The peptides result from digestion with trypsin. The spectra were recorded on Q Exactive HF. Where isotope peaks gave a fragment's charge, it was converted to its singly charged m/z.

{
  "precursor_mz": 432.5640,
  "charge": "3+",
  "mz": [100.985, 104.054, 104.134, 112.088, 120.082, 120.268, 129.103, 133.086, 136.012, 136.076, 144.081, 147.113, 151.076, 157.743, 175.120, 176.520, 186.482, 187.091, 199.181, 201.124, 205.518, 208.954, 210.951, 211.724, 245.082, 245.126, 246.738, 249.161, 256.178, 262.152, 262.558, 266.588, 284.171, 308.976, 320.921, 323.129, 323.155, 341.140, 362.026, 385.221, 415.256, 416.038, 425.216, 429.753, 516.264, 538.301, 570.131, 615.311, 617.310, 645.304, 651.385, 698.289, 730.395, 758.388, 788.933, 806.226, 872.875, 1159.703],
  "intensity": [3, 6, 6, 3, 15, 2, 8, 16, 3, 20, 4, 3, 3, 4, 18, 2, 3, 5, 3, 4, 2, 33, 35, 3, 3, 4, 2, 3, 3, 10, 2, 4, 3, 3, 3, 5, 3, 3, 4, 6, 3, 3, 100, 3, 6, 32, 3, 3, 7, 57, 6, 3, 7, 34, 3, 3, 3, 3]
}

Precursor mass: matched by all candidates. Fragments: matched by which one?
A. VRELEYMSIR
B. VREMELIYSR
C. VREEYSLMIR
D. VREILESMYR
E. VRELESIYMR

Best fit: B

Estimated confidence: very strong, 99%
Matched peaks: 425.22 [y3+], 645.30 [b5+], 758.39 [b6+], 538.30 [y4+], 136.08 [immonium Y], 175.12 [y1+], 262.15 [y2+], 730.40 [a6+], 617.31 [a5+], 651.39 [y5+], 104.05 [immonium M], 516.26 [b4+], 385.22 [b3+], 245.13 [y2-NH3+], 323.16 [b5++], 256.18 [b2+], 112.09 [immonium R-NH3]